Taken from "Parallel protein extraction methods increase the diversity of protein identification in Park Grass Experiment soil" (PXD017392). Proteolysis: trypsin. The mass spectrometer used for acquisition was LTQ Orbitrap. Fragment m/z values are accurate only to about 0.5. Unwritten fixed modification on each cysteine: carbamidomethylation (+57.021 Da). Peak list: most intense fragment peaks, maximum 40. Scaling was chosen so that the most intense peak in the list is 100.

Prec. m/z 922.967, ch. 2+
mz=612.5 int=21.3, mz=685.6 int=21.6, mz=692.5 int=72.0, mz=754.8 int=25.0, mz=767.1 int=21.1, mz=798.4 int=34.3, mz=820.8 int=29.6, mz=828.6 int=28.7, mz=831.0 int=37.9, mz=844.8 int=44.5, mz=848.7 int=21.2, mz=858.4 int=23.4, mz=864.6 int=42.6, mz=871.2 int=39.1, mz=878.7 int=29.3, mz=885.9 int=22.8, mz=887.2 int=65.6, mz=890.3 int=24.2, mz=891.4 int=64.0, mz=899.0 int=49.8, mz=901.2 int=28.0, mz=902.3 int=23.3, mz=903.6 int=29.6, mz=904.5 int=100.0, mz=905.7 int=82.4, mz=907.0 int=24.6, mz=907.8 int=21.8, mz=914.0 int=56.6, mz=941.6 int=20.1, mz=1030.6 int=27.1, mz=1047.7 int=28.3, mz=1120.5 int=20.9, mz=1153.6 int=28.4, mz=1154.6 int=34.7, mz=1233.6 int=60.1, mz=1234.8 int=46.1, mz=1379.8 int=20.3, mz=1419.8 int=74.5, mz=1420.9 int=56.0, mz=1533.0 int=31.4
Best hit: LAQLWWQNIGDASSGAK
Match confidence: 90%
Cleavages seen: 6 of 16; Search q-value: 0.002; Observed mass: 1843.919 Da
What each peak is: {"612.5": "b(5)", "692.5": "y(8)", "767.1": "y(14)++", "798.4": "b(6)", "831.0": "y(15)++", "914.0": "precursor-H2O++", "1030.6": "y(11)-NH3", "1047.7": "y(11)", "1153.6": "b(9)", "1233.6": "y(12)", "1379.8": "b(12)-NH3", "1419.8": "y(13)", "1420.9": "y(13) iso1", "1533.0": "y(14)"}